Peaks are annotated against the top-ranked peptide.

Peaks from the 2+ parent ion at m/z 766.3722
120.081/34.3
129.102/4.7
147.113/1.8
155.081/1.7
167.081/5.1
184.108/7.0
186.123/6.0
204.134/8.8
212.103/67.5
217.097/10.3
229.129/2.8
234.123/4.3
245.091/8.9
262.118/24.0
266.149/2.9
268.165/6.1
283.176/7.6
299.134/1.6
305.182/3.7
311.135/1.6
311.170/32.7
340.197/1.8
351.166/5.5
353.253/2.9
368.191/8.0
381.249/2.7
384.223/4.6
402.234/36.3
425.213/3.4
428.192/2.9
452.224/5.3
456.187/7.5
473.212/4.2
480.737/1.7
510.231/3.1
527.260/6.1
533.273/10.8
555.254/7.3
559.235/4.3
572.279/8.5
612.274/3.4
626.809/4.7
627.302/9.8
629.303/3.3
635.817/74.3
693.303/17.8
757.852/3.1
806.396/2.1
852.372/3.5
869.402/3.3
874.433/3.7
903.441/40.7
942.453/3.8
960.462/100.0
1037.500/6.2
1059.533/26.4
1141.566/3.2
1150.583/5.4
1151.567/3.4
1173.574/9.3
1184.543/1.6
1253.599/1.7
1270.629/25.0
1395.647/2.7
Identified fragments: {"y1 +K": 147.11, "y2 +G": 204.13, "y3 +T": 305.18, "y4 +P": 402.23, "y5 +M": 533.27, "y6 +C[Carbamidomethyl]": 693.30, "y8 +PI": 903.44, "y8 2+": 452.22, "y9 +G": 960.46, "y9 2+": 480.74, "y10 +V": 1059.53, "y11 +N": 1173.57, "y12 +P": 1270.63, "y12 2+": 635.82, "b2 +FN": 262.12, "b4 +PN": 473.21, "b5 +V": 572.28, "b6 +G": 629.30, "y1-H2O": 129.10, "y2-H2O": 186.12, "y4-H2O": 384.22, "y9-H2O": 942.45, "y12-NH3": 1253.60, "y12-H2O 2+": 626.81, "y12-NH3 2+": 627.30, "b2-NH3": 245.09, "b4-NH3": 456.19, "b5-NH3": 555.25, "b6-NH3": 612.27, "a2": 234.12, "precursor-NH3 2+": 757.85, "int. NP-CO": 184.11, "int. NP": 212.10, "int. PNV": 311.17, "int. PNVG": 368.19, "int. NPNV": 425.21, "int. GPIC[Carbamidomethyl]": 428.19, "imm. F": 120.08}
Ranked matches:
#1 FNPNVGPIC[Carbamidomethyl]MPTGK | 90%
#2 FNPNVGPLC[Carbamidomethyl]MPTGK | 5%
I/L variants: identical fragment masses.
Modifications: carbamidomethylation on C9; Molecular formula: C67H106N18O19S2; Monoisotopic mass: 1530.7323 Da; Precursor mass error: -1.6 ppm; Explained intensity: 86%; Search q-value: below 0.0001; Neutral mass: 1530.730 Da; Order not fixed by the main ion series: F1-N2, P7-I8
Apparently also in the isolation window: GPLIIYGQDQGLTR, charge 2, m/z 765.92; its peaks: b2 155.08, b3 268.17, b4 381.25, y8 874.43, y9 1037.50, y10 1150.58

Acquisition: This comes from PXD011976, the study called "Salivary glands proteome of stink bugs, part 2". Sample species: Nezara viridula. The proteins were cleaved with trypsin. The instrument was Q Exactive Plus.